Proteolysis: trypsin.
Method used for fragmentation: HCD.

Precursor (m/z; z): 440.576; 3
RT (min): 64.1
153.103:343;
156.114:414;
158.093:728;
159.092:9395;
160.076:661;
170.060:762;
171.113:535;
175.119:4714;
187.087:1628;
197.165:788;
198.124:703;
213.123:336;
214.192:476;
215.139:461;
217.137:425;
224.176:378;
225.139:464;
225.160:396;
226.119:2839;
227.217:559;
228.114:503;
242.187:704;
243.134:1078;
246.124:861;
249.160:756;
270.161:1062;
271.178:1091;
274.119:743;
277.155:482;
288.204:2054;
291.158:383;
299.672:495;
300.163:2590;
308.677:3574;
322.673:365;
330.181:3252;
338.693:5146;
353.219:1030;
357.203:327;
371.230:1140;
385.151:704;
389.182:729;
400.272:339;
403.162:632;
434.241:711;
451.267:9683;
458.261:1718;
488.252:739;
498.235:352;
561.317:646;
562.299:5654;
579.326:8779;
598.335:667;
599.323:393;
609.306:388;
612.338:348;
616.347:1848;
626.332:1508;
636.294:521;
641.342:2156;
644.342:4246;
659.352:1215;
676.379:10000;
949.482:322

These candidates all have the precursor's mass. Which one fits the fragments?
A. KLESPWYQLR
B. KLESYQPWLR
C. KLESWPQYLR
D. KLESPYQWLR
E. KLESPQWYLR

C
Counting the matched b and y ions gives 7 for A, 6 for B, 12 for C, 6 for D and 7 for E.

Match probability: 0.99
Fragment assignments: 158.093 y1-17; 159.092 immonium W; 175.119 y1; 198.124 int PQ-28; 214.192 a2; 215.139 int LE-28; 224.176 b2-18; 225.160 b2-17; 226.119 int PQ; 242.187 b2; 243.134 int LE; 246.124 int SW-28; 249.160 int YL-28; 271.178 y2-17; 274.119 int SW; 277.155 int YL; 288.204 y2; 322.673 b5^2; 330.181 y5-17^2; 338.693 y5^2; 353.219 b3-18; 371.230 b3; 385.151 int ESW-18; 389.182 int PQY; 403.162 int ESW; 434.241 y3-17; 451.267 y3; 458.261 b4; 561.317 y4-18; 562.299 y4-17; 579.326 y4; 616.347 a5; 626.332 b5-18; 644.342 b5; 659.352 y5-17; 676.379 y5; 949.482 y7